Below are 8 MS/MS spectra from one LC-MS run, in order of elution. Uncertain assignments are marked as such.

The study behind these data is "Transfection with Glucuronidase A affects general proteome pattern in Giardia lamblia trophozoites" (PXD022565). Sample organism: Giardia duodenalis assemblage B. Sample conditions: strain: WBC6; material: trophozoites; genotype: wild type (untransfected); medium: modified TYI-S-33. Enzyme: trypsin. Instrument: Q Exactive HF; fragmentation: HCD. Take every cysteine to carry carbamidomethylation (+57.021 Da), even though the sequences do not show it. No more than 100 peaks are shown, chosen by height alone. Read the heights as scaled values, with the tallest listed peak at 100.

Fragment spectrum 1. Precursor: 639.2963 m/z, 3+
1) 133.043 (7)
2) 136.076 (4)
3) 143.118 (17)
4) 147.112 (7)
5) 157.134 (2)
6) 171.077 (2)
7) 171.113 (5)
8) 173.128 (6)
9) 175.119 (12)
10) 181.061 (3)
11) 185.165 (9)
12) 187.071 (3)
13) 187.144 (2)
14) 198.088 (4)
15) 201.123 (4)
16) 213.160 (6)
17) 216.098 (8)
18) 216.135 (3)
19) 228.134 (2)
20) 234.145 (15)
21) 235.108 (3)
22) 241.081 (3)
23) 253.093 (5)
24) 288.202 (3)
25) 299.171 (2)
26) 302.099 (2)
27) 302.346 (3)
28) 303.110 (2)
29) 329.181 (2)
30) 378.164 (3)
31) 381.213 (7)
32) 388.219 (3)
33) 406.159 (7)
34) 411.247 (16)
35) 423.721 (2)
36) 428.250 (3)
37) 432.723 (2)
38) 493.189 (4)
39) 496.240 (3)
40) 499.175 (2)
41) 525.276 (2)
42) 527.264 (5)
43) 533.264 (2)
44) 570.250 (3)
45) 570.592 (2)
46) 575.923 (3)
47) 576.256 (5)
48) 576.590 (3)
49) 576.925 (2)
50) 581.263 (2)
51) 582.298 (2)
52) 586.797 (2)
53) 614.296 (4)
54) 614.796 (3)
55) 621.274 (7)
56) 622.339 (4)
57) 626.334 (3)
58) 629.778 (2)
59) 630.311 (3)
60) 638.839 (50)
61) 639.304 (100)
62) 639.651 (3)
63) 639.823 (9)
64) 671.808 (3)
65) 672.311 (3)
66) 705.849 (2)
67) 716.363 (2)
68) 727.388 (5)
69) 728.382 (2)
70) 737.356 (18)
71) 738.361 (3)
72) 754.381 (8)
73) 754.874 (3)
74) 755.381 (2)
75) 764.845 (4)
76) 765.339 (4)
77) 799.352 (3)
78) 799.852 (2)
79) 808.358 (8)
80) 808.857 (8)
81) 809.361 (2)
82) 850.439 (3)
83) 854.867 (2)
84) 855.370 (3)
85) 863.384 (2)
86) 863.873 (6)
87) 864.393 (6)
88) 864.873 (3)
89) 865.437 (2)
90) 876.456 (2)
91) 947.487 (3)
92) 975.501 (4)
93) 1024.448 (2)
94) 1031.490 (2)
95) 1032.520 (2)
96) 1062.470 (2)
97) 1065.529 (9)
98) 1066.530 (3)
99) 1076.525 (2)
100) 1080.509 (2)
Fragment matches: 175.119 [y1 +R], 527.264 [y4 +NTH], 626.334 [y5 +V], 727.388 [y6 +T], 432.723 [y7^2 +H], 1080.509 [y9 +SE], 614.296 [y10^2 +F], 671.808 [y11^2 +D], 764.845 [y13^2 +GE], 808.358 [y14^2 +S], 171.113 [b2 +AV], 299.171 [b3 +Q], 423.721 [y7-H2O^2], 799.352 [y14-H2O^2], 863.384 [y15-H2O^2], 863.873 [y15-NH3^2], 143.118 [a2], 302.099 [internal-GED], 614.796 [y10^2+i], 672.311 [y11^2+i], 799.852 [y14-H2O^2+i], 808.857 [y14^2+i], 809.361 [y14^2+2i]
Sequence: AVQSGEDFSEHTVNTHR at M+2
Est. probability: 0.99
Neutral mass: 1914.867 Da (M+2 peak)

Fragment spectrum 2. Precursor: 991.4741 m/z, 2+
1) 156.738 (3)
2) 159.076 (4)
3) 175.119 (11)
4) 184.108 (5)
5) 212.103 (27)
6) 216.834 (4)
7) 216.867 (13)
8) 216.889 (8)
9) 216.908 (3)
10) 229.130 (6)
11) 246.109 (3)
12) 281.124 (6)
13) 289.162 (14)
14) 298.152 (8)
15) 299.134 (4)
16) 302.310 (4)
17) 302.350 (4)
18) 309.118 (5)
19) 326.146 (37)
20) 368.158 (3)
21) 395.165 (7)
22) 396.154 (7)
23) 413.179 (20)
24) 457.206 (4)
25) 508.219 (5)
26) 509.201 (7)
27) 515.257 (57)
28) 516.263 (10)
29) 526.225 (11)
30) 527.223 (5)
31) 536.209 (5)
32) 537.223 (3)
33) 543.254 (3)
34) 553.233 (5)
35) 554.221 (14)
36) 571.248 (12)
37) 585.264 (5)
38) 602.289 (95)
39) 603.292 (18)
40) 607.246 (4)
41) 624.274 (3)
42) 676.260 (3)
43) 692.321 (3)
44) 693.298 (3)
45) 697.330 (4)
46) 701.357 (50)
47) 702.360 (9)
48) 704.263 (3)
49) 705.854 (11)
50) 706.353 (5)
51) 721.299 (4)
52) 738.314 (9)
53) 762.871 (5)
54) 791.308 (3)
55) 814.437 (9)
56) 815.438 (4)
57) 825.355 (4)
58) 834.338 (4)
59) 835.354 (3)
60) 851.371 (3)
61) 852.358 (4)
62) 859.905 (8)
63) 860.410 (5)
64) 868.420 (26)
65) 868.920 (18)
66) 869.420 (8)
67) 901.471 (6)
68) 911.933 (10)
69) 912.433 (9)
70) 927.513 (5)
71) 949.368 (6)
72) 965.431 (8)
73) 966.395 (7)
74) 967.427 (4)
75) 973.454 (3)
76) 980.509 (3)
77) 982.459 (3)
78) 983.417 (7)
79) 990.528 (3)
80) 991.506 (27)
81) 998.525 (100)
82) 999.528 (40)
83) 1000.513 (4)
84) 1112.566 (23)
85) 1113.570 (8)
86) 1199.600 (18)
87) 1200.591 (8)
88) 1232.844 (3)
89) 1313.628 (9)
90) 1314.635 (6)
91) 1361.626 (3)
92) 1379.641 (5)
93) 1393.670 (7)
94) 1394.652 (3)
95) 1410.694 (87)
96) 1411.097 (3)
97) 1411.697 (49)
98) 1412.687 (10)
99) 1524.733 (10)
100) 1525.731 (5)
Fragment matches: 175.119 [y1 +R], 289.162 [y2 +N], 515.257 [y4 +PE], 602.289 [y5 +S], 701.357 [y6 +V], 814.437 [y7 +I], 901.471 [y8 +S], 998.525 [y9 +P], 1112.566 [y10 +N], 1199.600 [y11 +S], 1410.694 [y13 +PN], 705.854 [y13^2], 1524.733 [y14 +N], 762.871 [y14^2], 868.420 [y16^2 +PN], 911.933 [y17^2 +S], 159.076 [b2 +SA], 246.109 [b3 +S], 457.206 [b5 +PN], 571.248 [b6 +N], 983.417 [b10], 1379.641 [b14], 585.264 [y5-NH3], 980.509 [y9-H2O], 1393.670 [y13-NH3], 697.330 [y13-NH3^2], 859.905 [y16-NH3^2], 553.233 [b6-H2O], 554.221 [b6-NH3], 851.371 [b9-H2O], 966.395 [b10-NH3], 543.254 [a6], 982.459 [parent-NH3^2], 184.108 [internal-PN-CO], 212.103 [internal-PN], 281.124 [internal-SPN-H2O], 299.134 [internal-SPN], 326.146 [internal-PNN], 413.179 [internal-SPNN], 624.274 [internal-PNNPNS], 516.263 [y4+i], 603.292 [y5+i], 702.360 [y6+i], 706.353 [y13^2+i], 815.438 [y7+i], 860.410 [y16-NH3^2+i], 868.920 [y16^2+i], 869.420 [y16^2+2i], 912.433 [y17^2+i], 999.528 [y9+i], 1113.570 [y10+i], 1411.697 [y13+i], 1525.731 [y14+i]
Sequence: SASPNNPNSNPSIVSPENR at M+1
Est. probability: 0.99
Neutral mass: 1980.934 Da (M+1 peak)

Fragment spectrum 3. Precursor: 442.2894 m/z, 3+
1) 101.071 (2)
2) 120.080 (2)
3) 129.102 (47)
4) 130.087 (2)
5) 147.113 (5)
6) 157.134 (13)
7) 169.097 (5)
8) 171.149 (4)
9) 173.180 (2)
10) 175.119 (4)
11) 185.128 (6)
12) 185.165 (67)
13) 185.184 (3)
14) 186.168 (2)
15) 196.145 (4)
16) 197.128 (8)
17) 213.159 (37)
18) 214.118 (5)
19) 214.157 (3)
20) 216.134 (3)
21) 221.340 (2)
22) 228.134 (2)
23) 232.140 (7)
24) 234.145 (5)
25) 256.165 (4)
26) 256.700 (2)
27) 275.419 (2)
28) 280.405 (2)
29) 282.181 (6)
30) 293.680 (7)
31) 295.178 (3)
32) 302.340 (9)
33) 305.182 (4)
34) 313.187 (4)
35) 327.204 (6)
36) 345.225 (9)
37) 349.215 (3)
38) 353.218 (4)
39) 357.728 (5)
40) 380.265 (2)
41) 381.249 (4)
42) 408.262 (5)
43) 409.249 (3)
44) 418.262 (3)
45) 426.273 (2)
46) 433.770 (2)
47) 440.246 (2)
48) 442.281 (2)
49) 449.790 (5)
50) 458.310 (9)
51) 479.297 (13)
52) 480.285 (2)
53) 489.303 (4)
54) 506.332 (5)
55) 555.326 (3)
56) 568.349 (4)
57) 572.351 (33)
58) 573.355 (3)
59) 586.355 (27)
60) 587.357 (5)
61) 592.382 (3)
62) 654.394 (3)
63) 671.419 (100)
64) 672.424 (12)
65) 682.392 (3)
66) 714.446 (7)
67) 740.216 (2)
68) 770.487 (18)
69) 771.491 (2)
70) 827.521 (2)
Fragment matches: 147.113 [y1 +K], 234.145 [y2 +S], 305.182 [y3 +A], 418.262 [y4 +L], 489.303 [y5 +A], 586.355 [y6 +P], 293.680 [y6^2], 714.446 [y7 +K], 357.728 [y7^2], 449.790 [y9^2 +AI], 506.332 [y10^2 +L], 313.187 [b3 +QLA], 426.273 [b4 +L], 129.102 [y1-H2O], 130.087 [y1-NH3], 216.134 [y2-H2O], 568.349 [y6-H2O], 349.215 [y7-NH3^2], 295.178 [b3-H2O], 408.262 [b4-H2O], 409.249 [b4-NH3], 479.297 [b5-H2O], 480.285 [b5-NH3], 592.382 [b6-H2O], 101.071 [a1], 214.157 [a2], 256.165 [internal-ALA], 282.181 [internal-PAL], 353.218 [internal-PALA], 587.357 [y6+i]
Sequence: QLALAIKPALASK at M+1
Est. probability: 0.90
Neutral mass: 1323.846 Da (M+1 peak)

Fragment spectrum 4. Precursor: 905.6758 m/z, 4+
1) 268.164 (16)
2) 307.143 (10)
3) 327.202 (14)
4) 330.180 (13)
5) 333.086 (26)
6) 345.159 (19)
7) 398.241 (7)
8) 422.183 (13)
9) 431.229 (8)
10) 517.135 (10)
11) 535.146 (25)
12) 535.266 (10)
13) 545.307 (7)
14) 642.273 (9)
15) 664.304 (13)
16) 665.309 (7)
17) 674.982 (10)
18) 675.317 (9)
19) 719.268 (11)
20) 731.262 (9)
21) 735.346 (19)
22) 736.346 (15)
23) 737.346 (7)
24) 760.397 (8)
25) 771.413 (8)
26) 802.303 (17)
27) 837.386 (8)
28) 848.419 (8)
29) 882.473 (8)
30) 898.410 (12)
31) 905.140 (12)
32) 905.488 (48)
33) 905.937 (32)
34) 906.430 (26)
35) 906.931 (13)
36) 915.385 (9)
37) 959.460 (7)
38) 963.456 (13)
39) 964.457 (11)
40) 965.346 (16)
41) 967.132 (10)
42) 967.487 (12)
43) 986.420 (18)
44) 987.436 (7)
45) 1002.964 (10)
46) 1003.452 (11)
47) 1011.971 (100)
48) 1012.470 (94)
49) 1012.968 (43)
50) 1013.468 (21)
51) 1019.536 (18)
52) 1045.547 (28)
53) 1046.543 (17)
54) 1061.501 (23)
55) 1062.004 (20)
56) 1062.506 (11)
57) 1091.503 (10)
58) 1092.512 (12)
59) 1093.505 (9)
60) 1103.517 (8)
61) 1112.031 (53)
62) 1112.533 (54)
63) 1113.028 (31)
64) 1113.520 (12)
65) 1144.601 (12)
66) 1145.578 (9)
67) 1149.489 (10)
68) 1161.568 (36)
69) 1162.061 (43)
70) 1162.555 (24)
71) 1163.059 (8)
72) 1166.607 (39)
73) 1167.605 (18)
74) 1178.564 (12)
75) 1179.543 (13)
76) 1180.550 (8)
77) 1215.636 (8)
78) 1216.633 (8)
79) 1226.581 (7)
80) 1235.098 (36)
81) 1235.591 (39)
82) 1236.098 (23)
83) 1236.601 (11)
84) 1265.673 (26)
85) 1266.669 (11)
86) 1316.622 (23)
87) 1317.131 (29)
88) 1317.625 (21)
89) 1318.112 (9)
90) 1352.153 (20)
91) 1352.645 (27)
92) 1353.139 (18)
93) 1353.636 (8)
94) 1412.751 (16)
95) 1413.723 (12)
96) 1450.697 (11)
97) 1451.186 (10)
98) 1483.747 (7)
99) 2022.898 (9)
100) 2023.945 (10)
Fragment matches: 307.143 [y2 +CK], 898.410 [y7], 837.386 [y13^2], 963.456 [y15^2 +DH], 2022.898 [y16 +P], 1011.971 [y16^2], 674.982 [y16^3], 1061.501 [y17^2 +V], 1112.031 [y18^2 +T], 1161.568 [y19^2 +V], 1235.098 [y20^2 +F], 1316.622 [y21^2 +Y], 1352.153 [y22^2 +A], 967.132 [y24^3 +PV], 345.159 [b3 +ALC], 719.268 [b7], 915.385 [b9 +PV], 986.420 [b10 +A], 1149.489 [b11 +Y], 1002.964 [y16-H2O^2], 1003.452 [y16-NH3^2], 1103.517 [y18-NH3^2], 268.164 [internal-PVA], 333.086 [internal-CGD], 431.229 [internal-PVAY], 675.317 [y16^3+i], 1012.470 [y16^2+i], 1012.968 [y16^2+2i], 1013.468 [y16^2+3i], 1062.004 [y17^2+i], 1062.506 [y17^2+2i], 1112.533 [y18^2+i], 1113.028 [y18^2+2i], 1162.061 [y19^2+i], 1162.555 [y19^2+2i], 1163.059 [y19^2+3i], 1235.591 [y20^2+i], 1236.098 [y20^2+2i], 1236.601 [y20^2+3i], 1317.131 [y21^2+i], 1317.625 [y21^2+2i], 1352.645 [y22^2+i], 1353.139 [y22^2+2i], 1353.636 [y22^2+3i]
Sequence: ALCGDSDPVAYFVTVPDHLYLRDDTFQNTCK at M+2
Est. probability: 0.99
Neutral mass: 3618.674 Da (M+2 peak)

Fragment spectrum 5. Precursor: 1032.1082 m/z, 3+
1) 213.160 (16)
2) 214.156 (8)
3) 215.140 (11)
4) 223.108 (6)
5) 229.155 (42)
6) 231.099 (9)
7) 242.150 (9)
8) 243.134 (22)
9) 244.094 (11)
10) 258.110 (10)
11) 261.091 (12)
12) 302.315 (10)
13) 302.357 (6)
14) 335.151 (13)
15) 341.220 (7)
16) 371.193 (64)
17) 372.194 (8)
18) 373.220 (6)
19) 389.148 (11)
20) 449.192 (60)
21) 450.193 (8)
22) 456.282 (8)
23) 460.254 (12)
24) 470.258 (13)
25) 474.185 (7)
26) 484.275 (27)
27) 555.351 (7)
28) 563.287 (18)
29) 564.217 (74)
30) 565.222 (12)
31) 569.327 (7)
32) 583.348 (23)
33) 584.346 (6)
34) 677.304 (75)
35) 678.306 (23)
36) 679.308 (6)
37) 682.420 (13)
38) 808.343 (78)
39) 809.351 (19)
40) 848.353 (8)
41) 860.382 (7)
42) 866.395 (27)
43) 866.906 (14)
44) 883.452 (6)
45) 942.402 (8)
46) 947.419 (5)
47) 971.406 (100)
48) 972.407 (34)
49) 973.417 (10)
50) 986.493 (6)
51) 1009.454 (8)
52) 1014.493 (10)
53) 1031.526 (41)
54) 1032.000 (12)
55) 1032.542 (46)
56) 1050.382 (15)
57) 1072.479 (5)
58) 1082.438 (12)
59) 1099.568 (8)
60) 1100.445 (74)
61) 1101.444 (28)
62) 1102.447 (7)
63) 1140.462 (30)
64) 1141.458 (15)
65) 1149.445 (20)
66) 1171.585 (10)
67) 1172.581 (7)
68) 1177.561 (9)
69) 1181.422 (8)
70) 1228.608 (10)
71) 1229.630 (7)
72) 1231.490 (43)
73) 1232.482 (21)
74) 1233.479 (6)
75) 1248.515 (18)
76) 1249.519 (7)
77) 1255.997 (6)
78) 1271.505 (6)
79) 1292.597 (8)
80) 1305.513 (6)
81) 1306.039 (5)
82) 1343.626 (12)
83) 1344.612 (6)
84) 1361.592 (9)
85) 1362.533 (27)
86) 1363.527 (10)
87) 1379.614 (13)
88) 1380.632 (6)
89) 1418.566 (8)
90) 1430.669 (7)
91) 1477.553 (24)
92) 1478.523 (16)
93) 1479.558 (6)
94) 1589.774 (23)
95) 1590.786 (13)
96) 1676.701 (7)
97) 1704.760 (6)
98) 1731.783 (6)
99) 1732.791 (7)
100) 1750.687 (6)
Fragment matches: 335.151 [y2 +CR], 449.192 [y3 +N], 564.217 [y4 +D], 677.304 [y5 +I], 808.343 [y6 +M], 971.406 [y7 +Y], 1100.445 [y8 +E], 1231.490 [y9 +M], 1362.533 [y10 +M], 1477.553 [y11 +D], 1750.687 [y13 +SW], 1255.997 [y19^2], 1305.513 [y20^2 +V], 243.134 [b2 +IE], 371.193 [b3 +Q], 484.275 [b4 +I], 583.348 [b5 +V], 682.420 [b6 +V], 1099.568 [b9 +CKE], 1228.608 [b10 +E], 1343.626 [b11 +D], 1430.669 [b12 +S], 1731.783 [b14 +WD], 866.395 [b14^2], 1082.438 [y8-H2O], 215.140 [a2], 456.282 [a4], 555.351 [a5], 213.160 [internal-IV], 214.156 [internal-QI-CO], 242.150 [internal-QI], 258.110 [internal-EQ], 261.091 [internal-ME], 341.220 [internal-QIV], 389.148 [internal-DSW], 470.258 [internal-EQIV], 372.194 [b3+i], 450.193 [y3+i], 565.222 [y4+i], 584.346 [b5+i], 678.306 [y5+i], 679.308 [y5+2i], 809.351 [y6+i], 972.407 [y7+i], 973.417 [y7+2i], 1101.444 [y8+i], 1102.447 [y8+2i], 1232.482 [y9+i], 1233.479 [y9+2i], 1363.527 [y10+i], 1732.791 [b14+i]
Sequence: IEQIVVCKEEDSWDMMEYMIDNCR at M+1
Est. probability: 0.99
Neutral mass: 3093.303 Da (M+1 peak)

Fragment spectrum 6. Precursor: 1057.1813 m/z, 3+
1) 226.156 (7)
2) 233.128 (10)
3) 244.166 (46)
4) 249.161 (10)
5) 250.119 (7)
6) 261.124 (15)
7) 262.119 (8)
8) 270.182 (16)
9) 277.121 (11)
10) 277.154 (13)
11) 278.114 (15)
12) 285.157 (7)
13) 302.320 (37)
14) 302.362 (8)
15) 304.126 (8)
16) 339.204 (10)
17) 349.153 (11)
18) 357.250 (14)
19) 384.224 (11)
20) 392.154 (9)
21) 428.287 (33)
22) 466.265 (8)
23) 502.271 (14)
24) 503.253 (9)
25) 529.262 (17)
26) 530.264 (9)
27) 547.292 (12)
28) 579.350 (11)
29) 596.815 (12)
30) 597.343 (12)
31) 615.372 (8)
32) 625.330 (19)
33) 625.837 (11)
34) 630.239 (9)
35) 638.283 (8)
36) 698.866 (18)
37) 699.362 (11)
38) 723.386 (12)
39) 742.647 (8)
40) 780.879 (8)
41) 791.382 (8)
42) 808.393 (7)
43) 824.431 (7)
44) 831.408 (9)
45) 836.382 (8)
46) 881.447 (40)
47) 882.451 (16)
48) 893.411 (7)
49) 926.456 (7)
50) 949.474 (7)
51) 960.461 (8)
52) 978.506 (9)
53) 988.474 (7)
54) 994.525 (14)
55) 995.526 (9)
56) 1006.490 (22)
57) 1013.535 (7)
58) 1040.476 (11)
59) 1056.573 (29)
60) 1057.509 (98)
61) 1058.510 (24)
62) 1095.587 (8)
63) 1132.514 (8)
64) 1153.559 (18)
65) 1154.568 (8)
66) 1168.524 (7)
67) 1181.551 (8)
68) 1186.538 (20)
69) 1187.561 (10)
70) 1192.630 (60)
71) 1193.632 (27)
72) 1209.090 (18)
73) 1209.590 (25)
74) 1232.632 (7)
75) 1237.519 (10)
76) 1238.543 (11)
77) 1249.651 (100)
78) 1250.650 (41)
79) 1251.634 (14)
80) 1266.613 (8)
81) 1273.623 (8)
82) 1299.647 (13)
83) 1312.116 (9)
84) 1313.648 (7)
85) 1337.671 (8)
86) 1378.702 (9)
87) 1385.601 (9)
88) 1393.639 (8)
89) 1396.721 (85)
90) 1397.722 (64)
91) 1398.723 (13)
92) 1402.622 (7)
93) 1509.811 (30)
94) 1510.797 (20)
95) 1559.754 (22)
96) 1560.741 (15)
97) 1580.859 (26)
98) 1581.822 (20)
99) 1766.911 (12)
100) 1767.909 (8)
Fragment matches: 244.166 [y2 +PK], 357.250 [y3 +L], 723.386 [y6 +HND], 824.431 [y7 +T], 881.447 [y8 +G], 994.525 [y9 +L], 1095.587 [y10 +T], 1192.630 [y11 +P], 596.815 [y11^2], 1249.651 [y12 +G], 625.330 [y12^2], 1396.721 [y13 +F], 698.866 [y13^2], 1509.811 [y14 +I], 1580.859 [y15 +A], 1766.911 [y16 +W], 270.182 [b3 +VVA], 384.224 [b4 +N], 547.292 [b5 +Y], 808.393 [b7 +NF], 1168.524 [b10 +NDM], 1402.622 [b12 +SF], 226.156 [y2-H2O], 1232.632 [y12-NH3], 1378.702 [y13-H2O], 791.382 [b7-NH3], 1237.519 [b11-H2O], 1385.601 [b12-NH3], 250.119 [internal-NY-CO], 262.119 [internal-NF], 278.114 [internal-NY], 285.157 [internal-VAN], 349.153 [internal-ANY], 392.154 [internal-NYN], 625.837 [y12^2+i], 699.362 [y13^2+i], 882.451 [y8+i], 995.526 [y9+i], 1193.632 [y11+i], 1250.650 [y12+i], 1397.722 [y13+i], 1398.723 [y13+2i], 1767.909 [y16+i]
Sequence: VVANYNFNDMSFWAIFGPTLGTHNDLPK at M+1
Est. probability: 0.75
Other possibilities: VVANYNFN(deam)DMSFWAIFGPTLGTHNDLPK (confidence 0.25)
Neutral mass: 3168.522 Da (M+1 peak)

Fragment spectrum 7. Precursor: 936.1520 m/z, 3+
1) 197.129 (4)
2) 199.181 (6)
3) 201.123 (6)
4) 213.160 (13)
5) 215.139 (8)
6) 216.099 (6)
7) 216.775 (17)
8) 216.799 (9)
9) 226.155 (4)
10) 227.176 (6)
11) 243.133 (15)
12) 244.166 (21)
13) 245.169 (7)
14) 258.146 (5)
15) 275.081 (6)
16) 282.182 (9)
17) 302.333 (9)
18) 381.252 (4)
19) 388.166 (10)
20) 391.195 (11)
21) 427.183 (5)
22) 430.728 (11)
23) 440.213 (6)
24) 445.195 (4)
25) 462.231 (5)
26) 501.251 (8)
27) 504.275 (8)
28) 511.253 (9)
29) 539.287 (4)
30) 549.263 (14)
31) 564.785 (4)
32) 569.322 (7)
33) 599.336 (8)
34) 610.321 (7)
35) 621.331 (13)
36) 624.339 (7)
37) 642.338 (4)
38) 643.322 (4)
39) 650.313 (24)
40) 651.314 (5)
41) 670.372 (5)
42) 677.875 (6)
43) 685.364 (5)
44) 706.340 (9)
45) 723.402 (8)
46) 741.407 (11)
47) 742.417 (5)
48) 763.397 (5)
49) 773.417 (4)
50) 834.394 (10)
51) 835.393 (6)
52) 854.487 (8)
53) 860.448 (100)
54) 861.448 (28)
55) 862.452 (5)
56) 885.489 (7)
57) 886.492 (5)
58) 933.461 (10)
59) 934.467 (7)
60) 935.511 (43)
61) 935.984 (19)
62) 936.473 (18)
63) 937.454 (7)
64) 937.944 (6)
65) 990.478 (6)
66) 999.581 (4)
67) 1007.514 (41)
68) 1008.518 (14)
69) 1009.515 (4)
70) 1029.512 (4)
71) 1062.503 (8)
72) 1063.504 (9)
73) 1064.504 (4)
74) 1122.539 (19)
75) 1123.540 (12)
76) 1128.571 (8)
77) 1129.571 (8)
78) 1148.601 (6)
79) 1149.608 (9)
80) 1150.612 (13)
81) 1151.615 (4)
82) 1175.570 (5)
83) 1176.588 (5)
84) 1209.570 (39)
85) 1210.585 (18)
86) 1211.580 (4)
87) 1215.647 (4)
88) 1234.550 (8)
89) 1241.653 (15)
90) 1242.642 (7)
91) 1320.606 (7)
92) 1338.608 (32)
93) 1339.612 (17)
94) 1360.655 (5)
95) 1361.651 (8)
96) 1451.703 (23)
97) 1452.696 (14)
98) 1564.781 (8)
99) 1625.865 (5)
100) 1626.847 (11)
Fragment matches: 391.195 [y3 +TDR], 462.231 [y4 +A], 549.263 [y5 +S], 650.313 [y6 +T], 763.397 [y7 +I], 860.448 [y8 +P], 430.728 [y8^2], 1007.514 [y9 +F], 1122.539 [y10 +D], 1209.570 [y11 +S], 1338.608 [y12 +E], 1451.703 [y13 +L], 1564.781 [y14 +L], 213.160 [b2 +VL], 599.336 [b6], 670.372 [b7 +A], 741.407 [b8 +A], 854.487 [b9 +I], 1128.571 [b11 +CN], 1241.653 [b12 +L], 990.478 [y9-NH3], 1320.606 [y12-H2O], 282.182 [b3-H2O], 381.252 [b4-H2O], 723.402 [b8-H2O], 197.129 [internal-IT-H2O], 199.181 [internal-LL-CO], 201.123 [internal-LS], 215.139 [internal-IT], 227.176 [internal-LL], 243.133 [internal-LE], 258.146 [internal-SVA], 275.081 [internal-CN], 388.166 [internal-ICN], 445.195 [internal-LESD], 501.251 [internal-ICNL], 651.314 [y6+i], 861.448 [y8+i], 862.452 [y8+2i], 1008.518 [y9+i], 1009.515 [y9+2i], 1123.540 [y10+i], 1129.571 [b11+i], 1339.612 [y12+i], 1452.696 [y13+i]
Sequence: VLSVAEAAICNLLLESDFPITSATDR at M+1
Est. probability: 0.99
Neutral mass: 2805.434 Da (M+1 peak)

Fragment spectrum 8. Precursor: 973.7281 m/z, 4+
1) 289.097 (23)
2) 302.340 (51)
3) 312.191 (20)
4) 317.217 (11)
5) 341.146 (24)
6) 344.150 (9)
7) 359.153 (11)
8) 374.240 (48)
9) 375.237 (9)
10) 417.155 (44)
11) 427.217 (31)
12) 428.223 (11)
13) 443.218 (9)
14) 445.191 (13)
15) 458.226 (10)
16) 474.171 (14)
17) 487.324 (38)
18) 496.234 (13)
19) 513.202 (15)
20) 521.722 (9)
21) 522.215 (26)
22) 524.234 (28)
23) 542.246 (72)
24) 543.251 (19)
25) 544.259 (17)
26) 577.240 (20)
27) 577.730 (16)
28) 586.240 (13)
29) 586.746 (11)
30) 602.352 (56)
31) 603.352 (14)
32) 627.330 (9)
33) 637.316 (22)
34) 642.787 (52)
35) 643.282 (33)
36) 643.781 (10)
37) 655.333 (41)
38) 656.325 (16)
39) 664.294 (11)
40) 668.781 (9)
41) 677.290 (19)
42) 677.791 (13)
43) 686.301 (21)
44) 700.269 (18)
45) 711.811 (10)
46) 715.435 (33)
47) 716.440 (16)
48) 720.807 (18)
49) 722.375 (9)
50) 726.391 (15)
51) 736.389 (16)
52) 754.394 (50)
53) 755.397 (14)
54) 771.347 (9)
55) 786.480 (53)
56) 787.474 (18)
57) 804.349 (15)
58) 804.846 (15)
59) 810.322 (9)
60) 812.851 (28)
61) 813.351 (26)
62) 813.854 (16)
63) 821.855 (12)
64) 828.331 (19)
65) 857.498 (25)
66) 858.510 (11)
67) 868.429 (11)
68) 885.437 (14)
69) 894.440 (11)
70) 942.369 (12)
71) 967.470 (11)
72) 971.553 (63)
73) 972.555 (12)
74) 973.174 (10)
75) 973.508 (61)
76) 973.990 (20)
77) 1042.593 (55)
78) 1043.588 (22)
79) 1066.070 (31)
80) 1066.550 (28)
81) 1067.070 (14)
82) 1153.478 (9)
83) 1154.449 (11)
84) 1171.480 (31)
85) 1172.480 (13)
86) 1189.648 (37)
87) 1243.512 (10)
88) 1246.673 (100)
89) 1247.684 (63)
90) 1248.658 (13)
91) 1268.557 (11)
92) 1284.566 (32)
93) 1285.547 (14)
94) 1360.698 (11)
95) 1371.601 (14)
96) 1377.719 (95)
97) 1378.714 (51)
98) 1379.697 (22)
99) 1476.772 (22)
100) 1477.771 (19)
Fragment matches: 317.217 [y3 +GLK], 374.240 [y4 +G], 487.324 [y5 +I], 602.352 [y6 +D], 715.435 [y7 +I], 786.480 [y8 +A], 857.498 [y9 +A], 971.553 [y10 +N], 1042.593 [y11 +A], 1189.648 [y12 +F], 1246.673 [y13 +G], 1377.719 [y14 +M], 1476.772 [y15 +V], 1066.070 [y21^2], 289.097 [b3 +CAG], 417.155 [b4 +Q], 474.171 [b5 +G], 700.269 [b7 +PE], 828.331 [b8 +Q], 942.369 [b9 +N], 1171.480 [b11 +TQ], 1284.566 [b12 +L], 1371.601 [b13 +S], 1360.698 [y14-NH3], 810.322 [b8-H2O], 1153.478 [b11-H2O], 1154.449 [b11-NH3], 312.191 [internal-PLT], 427.217 [internal-PLTD], 445.191 [internal-LTDD], 542.246 [internal-PLTDD], 655.333 [internal-PLTDDL], 428.223 [internal-PLTD+i], 543.251 [internal-PLTDD+i], 544.259 [internal-PLTDD+2i], 603.352 [y6+i], 716.440 [y7+i], 858.510 [y9+i], 972.555 [y10+i], 1043.588 [y11+i], 1172.480 [b11+i], 1247.684 [y13+i], 1378.714 [y14+i], 1477.771 [y15+i]
Sequence: CAGQGPEQNTQLSSTTVPLTDDLVMGFANAAIDIGGLK at M+2
Est. probability: 0.99
Neutral mass: 3890.883 Da (M+2 peak)